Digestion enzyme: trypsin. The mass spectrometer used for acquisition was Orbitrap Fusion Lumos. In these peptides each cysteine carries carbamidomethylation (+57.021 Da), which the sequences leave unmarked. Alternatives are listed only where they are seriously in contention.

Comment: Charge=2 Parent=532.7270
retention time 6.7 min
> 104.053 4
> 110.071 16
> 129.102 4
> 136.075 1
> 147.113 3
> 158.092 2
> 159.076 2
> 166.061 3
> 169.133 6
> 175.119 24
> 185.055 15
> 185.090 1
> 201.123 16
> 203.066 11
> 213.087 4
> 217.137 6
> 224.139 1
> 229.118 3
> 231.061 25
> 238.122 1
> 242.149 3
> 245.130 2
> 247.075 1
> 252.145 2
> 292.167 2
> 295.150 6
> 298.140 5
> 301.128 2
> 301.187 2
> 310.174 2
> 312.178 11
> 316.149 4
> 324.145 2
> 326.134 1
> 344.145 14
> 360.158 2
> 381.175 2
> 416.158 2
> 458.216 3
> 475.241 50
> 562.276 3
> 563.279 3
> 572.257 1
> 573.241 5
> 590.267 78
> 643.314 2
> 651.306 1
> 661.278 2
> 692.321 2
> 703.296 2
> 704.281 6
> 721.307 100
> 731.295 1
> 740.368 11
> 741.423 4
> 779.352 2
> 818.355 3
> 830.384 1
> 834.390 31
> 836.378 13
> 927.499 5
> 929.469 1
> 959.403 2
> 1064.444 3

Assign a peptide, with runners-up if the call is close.
DDLMDYHR
Confidence: 99%
Could also be: none found

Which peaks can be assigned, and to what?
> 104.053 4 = imm(M)
> 110.071 16 = imm(H)
> 129.102 4 = n/a
> 136.075 1 = imm(Y)
> 147.113 3 = n/a
> 158.092 2 = y1-NH3
> 159.076 2 = n/a
> 166.061 3 = n/a
> 169.133 6 = n/a
> 175.119 24 = y1
> 185.055 15 = n/a
> 185.090 1 = n/a
> 201.123 16 = internal DL-CO
> 203.066 11 = a2
> 213.087 4 = n/a
> 217.137 6 = internal LM-CO
> 224.139 1 = n/a
> 229.118 3 = internal DL
> 231.061 25 = b2
> 238.122 1 = n/a
> 242.149 3 = n/a
> 245.130 2 = internal LM
> 247.075 1 = internal MD
> 252.145 2 = n/a
> 292.167 2 = n/a
> 295.150 6 = y2-NH3
> 298.140 5 = n/a
> 301.128 2 = internal YH
> 301.187 2 = n/a
> 310.174 2 = n/a
> 312.178 11 = y2
> 316.149 4 = a3
> 324.145 2 = n/a
> 326.134 1 = b3-H2O
> 344.145 14 = b3
> 360.158 2 = internal DLM
> 381.175 2 = n/a
> 416.158 2 = internal DYH
> 458.216 3 = y3-NH3
> 475.241 50 = y3
> 562.276 3 = n/a
> 563.279 3 = n/a
> 572.257 1 = y4-H2O
> 573.241 5 = y4-NH3
> 590.267 78 = y4
> 643.314 2 = n/a
> 651.306 1 = n/a
> 661.278 2 = n/a
> 692.321 2 = n/a
> 703.296 2 = y5-H2O
> 704.281 6 = y5-NH3
> 721.307 100 = y5
> 731.295 1 = n/a
> 740.368 11 = n/a
> 741.423 4 = n/a
> 779.352 2 = n/a
> 818.355 3 = n/a
> 830.384 1 = n/a
> 834.390 31 = y6
> 836.378 13 = n/a
> 927.499 5 = n/a
> 929.469 1 = n/a
> 959.403 2 = n/a
> 1064.444 3 = prec

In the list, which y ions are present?
y1, y2, y3, y4, y5 and y6.

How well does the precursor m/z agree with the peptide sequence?
The computed m/z is 532.7269; the error is therefore +0.1 ppm.

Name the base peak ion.
m/z 721.307 is labelled y5, which refers to the last 5 residues (MDYHR), charge 1+.

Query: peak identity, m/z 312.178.
What appears at m/z 312.178 is y2, namely the last 2 residues (HR), charge 1+.